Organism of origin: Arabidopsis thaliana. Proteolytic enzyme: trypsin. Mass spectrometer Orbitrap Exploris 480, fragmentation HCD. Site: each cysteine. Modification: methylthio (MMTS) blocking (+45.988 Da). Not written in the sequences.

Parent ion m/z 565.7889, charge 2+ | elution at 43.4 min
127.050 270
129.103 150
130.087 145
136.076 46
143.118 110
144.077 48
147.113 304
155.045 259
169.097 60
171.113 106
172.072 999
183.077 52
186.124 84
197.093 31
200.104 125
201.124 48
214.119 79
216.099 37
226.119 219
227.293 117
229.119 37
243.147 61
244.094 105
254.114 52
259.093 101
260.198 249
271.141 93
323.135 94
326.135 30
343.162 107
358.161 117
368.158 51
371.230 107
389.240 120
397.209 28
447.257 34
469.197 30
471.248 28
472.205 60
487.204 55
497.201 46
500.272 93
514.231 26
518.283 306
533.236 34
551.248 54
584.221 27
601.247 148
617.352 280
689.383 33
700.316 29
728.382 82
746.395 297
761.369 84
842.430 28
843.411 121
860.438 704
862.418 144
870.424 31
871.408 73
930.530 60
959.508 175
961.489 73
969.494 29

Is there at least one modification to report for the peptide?
No modifications to list.

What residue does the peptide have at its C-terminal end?
Lysine, i.e. K.

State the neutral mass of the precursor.
1129.563 Da; that is (m/z − 1.00728) times 2.

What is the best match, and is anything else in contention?
#1 GNVNEVEEIK (prob. 0.99)

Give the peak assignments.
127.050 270 none
129.103 150 y1-H2O
130.087 145 y1-NH3
136.076 46 none
143.118 110 none
144.077 48 a2
147.113 304 y1
155.045 259 b2-NH3
169.097 60 none
171.113 106 none
172.072 999 b2
183.077 52 none
186.124 84 int NV-CO
197.093 31 none
200.104 125 none
201.124 48 int EV-CO
214.119 79 int NV
216.099 37 int NE-CO
226.119 219 none
227.293 117 none
229.119 37 int EV
243.147 61 a3
244.094 105 int NE
254.114 52 b3-NH3
259.093 101 int EE
260.198 249 y2
271.141 93 b3
323.135 94 none
326.135 30 none
343.162 107 int VNE
358.161 117 int EVE
368.158 51 b4-NH3
371.230 107 y3-H2O
389.240 120 y3
397.209 28 none
447.257 34 none
469.197 30 none
471.248 28 y8-H2O++
472.205 60 int NEVE
487.204 55 int EVEE
497.201 46 b5-NH3
500.272 93 y4-H2O
514.231 26 b5
518.283 306 y4
533.236 34 none
551.248 54 none
584.221 27 none
601.247 148 none
617.352 280 y5
689.383 33 none
700.316 29 none
728.382 82 y6-H2O
746.395 297 y6
761.369 84 none
842.430 28 y7-H2O
843.411 121 y7-NH3
860.438 704 y7
862.418 144 none
870.424 31 none
871.408 73 none
930.530 60 none
959.508 175 y8
961.489 73 none
969.494 29 none